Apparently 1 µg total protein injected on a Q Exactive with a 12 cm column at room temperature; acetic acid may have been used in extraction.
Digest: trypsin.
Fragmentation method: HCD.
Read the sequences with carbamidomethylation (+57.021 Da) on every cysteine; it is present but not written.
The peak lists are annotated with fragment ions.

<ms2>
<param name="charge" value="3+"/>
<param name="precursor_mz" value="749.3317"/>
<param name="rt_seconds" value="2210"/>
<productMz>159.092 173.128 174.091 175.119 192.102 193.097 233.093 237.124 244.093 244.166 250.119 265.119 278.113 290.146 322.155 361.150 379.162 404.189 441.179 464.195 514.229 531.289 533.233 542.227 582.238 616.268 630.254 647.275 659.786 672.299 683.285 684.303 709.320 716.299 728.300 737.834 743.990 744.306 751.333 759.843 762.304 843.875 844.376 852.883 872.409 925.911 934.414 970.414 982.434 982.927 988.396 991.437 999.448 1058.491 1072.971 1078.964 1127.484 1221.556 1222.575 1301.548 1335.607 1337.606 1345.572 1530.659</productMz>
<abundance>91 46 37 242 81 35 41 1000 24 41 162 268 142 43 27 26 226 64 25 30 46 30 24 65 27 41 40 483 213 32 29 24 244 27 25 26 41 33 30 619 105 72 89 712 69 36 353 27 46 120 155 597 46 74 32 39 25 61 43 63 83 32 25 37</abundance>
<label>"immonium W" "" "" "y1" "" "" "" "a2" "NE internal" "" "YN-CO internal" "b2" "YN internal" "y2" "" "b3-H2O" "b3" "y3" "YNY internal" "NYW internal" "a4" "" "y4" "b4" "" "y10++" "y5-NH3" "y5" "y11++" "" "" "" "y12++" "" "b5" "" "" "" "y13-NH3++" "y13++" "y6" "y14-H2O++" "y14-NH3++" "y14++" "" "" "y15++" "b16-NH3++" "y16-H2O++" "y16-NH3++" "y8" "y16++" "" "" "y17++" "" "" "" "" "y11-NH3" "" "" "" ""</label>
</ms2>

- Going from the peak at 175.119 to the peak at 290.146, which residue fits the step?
  Observed difference: 115.027. Matching residue: aspartate (D). Residue mass: 115.027.

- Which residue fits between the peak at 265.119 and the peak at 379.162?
  Observed 114.043, residue mass 114.043, matched to asparagine (N).

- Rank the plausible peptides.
  1. TYNYWTVSSRPEN[Deamidated]NENDR | 0.98